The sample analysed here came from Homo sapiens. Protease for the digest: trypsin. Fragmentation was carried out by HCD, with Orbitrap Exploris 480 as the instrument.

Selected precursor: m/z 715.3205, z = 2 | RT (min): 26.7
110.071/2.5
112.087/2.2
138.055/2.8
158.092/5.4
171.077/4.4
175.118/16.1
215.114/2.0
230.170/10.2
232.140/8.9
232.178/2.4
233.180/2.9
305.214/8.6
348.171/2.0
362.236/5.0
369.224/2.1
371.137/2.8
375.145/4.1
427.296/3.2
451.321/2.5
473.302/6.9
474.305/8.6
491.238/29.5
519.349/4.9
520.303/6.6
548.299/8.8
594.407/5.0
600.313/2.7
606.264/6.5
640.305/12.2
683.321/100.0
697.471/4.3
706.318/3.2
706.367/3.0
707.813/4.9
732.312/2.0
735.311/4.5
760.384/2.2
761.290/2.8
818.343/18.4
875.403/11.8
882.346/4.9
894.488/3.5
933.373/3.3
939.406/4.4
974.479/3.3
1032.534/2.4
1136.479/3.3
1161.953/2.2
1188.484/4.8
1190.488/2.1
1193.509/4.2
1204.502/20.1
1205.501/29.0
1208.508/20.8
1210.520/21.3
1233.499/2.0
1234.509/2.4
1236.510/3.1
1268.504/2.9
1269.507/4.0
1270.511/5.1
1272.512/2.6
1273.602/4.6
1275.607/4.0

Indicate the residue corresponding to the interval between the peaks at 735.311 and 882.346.
gap=147.035; residue=methionine (M) with oxidation; residue mass=147.035

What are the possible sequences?
* [+304.2071]-GADM[+15.9949]EDVC[+57.0215]GR | very strong, 99%

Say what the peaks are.
y_1 at 175.118, y_2 at 232.140, y_4 at 491.238, y_5 at 606.264, y_6 at 735.311, y_7 at 882.346, b_1 at 362.236, b_3 at 548.299, b_6 at 939.406, y_1-NH3 at 158.092, y_2-NH3 at 215.114, y_3-NH3 at 375.145, y_7-CH4SO at 818.343, y_8-CH4SO at 933.373, b_6-CH4SO at 875.403, b_7-CH4SO at 974.479, a_3 at 520.303, prec-CH4SO^2+ at 683.321, prec-H2O^2+ at 706.318, Imm-R-NH3 at 112.087, whole tag at 305.214

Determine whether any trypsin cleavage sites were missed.
No.

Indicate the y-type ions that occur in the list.
y1, y2, y4, y5, y6 and y7.